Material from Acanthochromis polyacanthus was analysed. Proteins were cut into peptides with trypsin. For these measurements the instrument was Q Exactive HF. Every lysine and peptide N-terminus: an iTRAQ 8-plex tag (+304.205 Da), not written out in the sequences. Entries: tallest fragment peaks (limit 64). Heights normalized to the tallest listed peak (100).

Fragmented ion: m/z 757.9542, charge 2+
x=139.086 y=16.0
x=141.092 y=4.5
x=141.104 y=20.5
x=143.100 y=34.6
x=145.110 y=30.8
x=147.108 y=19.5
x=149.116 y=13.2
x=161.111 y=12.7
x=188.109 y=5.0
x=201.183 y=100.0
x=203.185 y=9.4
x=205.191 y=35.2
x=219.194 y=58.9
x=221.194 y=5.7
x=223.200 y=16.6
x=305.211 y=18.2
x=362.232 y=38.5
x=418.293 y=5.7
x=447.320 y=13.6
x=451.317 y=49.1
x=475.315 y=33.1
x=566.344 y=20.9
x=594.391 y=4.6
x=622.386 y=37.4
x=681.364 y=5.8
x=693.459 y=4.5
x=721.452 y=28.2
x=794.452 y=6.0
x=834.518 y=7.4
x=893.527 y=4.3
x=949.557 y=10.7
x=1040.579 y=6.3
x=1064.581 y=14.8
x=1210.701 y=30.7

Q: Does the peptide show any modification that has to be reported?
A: No modification to report.

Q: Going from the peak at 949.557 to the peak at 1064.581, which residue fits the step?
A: The gap equals 115.024 and corresponds to aspartate (D), which has a residue mass of 115.027.

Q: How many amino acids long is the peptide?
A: A total of 8 residues.

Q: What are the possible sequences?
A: GLFVIDDK
Posterior probability: 99%

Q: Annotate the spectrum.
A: 305.211 whole tag, 362.232 b1, 447.320 a2, 451.317 y1, 475.315 b2, 566.344 y2, 594.391 a3, 622.386 b3, 681.364 y3, 693.459 a4, 721.452 b4, 794.452 y4, 834.518 b5, 893.527 y5, 949.557 b6, 1040.579 y6, 1064.581 b7

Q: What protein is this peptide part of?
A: Peroxiredoxin-1 (A0A3Q1GHX9), residues 128 to 135.